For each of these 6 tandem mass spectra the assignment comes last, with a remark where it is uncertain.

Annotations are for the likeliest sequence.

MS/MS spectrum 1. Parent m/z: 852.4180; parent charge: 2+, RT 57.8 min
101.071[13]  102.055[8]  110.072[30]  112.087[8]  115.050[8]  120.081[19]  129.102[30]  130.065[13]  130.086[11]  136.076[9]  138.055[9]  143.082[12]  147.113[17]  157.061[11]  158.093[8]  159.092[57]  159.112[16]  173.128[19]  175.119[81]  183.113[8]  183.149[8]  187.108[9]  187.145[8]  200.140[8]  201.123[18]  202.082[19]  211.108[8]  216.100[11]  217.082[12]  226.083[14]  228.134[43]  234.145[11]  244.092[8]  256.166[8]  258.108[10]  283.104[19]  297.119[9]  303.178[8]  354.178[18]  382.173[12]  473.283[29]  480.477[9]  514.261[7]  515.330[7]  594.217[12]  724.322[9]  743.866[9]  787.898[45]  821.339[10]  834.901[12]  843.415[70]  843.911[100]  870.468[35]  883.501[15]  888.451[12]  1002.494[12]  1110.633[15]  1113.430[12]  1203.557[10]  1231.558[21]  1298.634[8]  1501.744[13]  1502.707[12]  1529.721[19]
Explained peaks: nothing assigned
Sequence: unassigned

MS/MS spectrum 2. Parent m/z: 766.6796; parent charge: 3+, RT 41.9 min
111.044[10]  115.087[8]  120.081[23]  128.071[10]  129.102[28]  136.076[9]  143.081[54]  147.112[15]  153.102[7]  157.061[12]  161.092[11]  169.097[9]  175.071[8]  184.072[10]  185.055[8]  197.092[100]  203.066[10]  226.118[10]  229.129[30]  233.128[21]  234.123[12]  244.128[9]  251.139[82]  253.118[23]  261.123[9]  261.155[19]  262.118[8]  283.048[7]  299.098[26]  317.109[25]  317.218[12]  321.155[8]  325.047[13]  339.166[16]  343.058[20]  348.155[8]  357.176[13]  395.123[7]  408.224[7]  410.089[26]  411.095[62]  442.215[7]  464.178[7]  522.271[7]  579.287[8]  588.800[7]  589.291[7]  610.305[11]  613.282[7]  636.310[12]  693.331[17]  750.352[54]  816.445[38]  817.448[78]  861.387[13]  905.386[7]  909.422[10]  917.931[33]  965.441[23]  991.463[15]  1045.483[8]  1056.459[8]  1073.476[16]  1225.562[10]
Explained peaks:
mz,ion
147.112,y1+
261.155,y2+
408.224,y3+
233.128,y4++
522.271,y5+
579.287,y6+
636.310,y7+
693.331,y8+
750.352,y9+
965.441,y11+
1225.562,y13+
613.282,y13++
917.931,y19++
991.463,y20++
203.066,b2+
317.109,b3+
464.178,b4+
905.386,b8+
1073.476,b10+
129.102,y1-H2O+
244.128,y2-NH3+
861.387,y10-NH3+
909.422,y19-NH3++
185.055,b2-H2O+
299.098,b3-H2O+
1056.459,b10-NH3+
175.071,a2+
1045.483,a10+
262.118,int. GGF
348.155,int. PYS
442.215,int. GNNR
120.081,Imm-F
136.076,Imm-Y
Sequence: N[Deamidated]SNFGNNRPAPYSQGGGGGGFNK, favoured; NSN[Deamidated]FGNNRPAPYSQGGGGGGFNK, outside chance
The fragments leave the site open.
Species: Drosophila melanogaster

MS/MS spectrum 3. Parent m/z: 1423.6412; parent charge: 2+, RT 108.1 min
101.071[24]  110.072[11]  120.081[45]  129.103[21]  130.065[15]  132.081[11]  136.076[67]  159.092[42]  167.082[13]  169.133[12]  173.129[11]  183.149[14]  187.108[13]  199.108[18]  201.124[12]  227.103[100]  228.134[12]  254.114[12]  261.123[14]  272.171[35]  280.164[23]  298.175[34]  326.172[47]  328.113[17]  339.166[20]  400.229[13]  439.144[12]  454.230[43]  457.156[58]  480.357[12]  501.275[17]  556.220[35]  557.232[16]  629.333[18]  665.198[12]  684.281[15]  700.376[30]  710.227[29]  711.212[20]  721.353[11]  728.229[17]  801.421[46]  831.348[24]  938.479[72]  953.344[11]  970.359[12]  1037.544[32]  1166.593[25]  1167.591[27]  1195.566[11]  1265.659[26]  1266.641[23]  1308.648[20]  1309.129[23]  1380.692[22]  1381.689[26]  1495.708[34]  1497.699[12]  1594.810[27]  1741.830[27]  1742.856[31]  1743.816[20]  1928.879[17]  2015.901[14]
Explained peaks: nothing assigned
Sequence: unknown

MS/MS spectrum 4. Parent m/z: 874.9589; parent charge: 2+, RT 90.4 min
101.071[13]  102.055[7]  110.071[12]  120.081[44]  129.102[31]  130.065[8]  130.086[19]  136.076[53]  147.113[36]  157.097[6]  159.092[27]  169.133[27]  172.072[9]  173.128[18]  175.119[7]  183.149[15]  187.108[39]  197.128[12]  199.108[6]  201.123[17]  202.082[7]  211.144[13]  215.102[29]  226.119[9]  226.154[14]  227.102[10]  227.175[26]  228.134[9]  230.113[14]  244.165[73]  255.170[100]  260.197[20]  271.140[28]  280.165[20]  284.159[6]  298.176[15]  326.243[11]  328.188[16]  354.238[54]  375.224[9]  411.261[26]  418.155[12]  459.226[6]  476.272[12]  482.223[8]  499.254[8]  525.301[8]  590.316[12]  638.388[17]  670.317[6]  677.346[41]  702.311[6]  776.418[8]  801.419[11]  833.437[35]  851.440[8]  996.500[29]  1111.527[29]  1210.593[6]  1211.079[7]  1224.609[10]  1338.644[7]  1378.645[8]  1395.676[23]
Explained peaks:
mz,ion
147.113,y1+
260.197,y2+
375.224,y3+
476.272,y4+
590.316,y5+
677.346,y6+
776.418,y7+
833.437,y8+
996.500,y9+
1111.527,y10+
1224.609,y11+
1338.644,y12+
1395.676,y13+
255.170,b2+
354.238,b3+
411.261,b4+
525.301,b5+
638.388,b6+
129.102,y1-H2O+
130.086,y1-NH3+
1378.645,y13-NH3+
227.175,a2+
326.243,a3+
157.097,int. VG
172.072,int. GN
187.108,int. VS
202.082,int. SN
228.134,int. NL
271.140,int. VGN
418.155,int. SNTD
136.076,Imm-Y
Sequence: [Formyl]-LIVGNLDYGVSNTDIK, probable
Precursor mass error: +2.3 ppm
Species: Drosophila melanogaster
Stretches of unproven order: L1-I2

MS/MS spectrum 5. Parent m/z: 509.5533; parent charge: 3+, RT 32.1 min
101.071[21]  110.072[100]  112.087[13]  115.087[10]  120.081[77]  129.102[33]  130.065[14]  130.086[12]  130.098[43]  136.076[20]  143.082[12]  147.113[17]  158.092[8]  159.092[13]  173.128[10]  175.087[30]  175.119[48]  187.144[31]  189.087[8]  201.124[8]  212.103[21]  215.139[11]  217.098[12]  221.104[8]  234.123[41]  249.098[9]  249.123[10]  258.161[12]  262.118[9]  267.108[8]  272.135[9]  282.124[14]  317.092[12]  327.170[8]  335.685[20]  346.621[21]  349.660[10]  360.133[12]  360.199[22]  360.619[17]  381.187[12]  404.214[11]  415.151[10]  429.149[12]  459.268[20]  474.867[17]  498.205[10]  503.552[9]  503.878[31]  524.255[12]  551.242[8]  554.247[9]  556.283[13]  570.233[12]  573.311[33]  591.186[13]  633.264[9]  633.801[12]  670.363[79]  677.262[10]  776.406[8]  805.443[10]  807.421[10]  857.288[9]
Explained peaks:
mz,ion
175.119,y1+
360.199,y3+
459.268,y4+
573.311,y5+
670.363,y6+
335.685,y6++
807.421,y7+
404.214,y7++
633.264,y10++
262.118,b2+
857.288,b6+
429.149,b6++
158.092,y1-NH3+
272.135,y2-NH3+
556.283,y5-NH3+
327.170,y6-NH3++
234.123,a2+
503.552,parent-H2O+++
503.878,parent-NH3+++
212.103,int. PN
101.071,Imm-Q
110.072,Imm-H
112.087,Imm-R-NH3
120.081,Imm-F
136.076,Imm-Y
Sequence: NFYQEHPNVANR with a calcium ion in place of two protons (+37.947 Da) (unlocalised), probable
Species: Drosophila melanogaster

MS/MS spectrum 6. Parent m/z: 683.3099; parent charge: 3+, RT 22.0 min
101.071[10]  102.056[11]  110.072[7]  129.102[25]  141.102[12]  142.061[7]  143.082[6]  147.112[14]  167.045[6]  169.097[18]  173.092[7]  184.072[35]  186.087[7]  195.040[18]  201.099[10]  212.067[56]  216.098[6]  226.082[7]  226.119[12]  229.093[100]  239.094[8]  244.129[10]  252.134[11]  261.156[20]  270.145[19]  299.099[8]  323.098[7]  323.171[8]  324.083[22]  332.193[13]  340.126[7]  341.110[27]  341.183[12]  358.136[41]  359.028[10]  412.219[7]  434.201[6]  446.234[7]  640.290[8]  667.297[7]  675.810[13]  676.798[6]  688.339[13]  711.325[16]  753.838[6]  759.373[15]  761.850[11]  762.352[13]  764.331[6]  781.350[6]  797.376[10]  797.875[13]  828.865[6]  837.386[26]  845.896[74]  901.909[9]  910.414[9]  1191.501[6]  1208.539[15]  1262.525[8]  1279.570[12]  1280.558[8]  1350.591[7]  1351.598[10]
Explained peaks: nothing assigned
Sequence: no peptide assigned

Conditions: Origin (species): Drosophila melanogaster. Protease used: trypsin. MS instrument: Q Exactive | fragmentation: HCD.